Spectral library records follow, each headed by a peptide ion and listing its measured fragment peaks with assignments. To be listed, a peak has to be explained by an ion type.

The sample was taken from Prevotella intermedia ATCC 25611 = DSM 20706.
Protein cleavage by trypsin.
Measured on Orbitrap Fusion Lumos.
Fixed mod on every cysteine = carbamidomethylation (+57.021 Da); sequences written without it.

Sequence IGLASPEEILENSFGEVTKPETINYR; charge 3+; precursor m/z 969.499
120.080 : 0.127 imm F
136.075 : 0.172 imm Y
159.076 : 0.077 internal AS
171.113 : 0.188 b2
175.119 : 0.144 y1
199.108 : 0.074 internal PE-CO
227.103 : 0.146 internal PE
230.150 : 0.084 internal TK
242.149 : 0.120 internal GLA
243.134 : 0.070 internal EI
284.197 : 0.172 b3
311.172 : 0.145 internal TIN-H2O
329.183 : 0.163 internal TIN
356.146 : 0.306 internal PEE
424.256 : 0.101 b5-H2O
441.235 : 0.092 internal PETI
469.229 : 0.067 internal PEEI
666.356 : 0.084 y5
892.453 : 1.000 y7
998.996 : 0.127 y17++
999.503 : 0.172 b19-NH3++
1020.539 : 0.127 y8
1121.597 : 0.261 y9
1224.609 : 0.079 y21-NH3++
1233.116 : 0.172 y21++
1233.614 : 0.307 y21++ 13C
1276.635 : 0.177 y22++
1406.731 : 0.173 y12
1640.828 : 0.110 y14
1754.873 : 0.168 y15
How sure: almost certain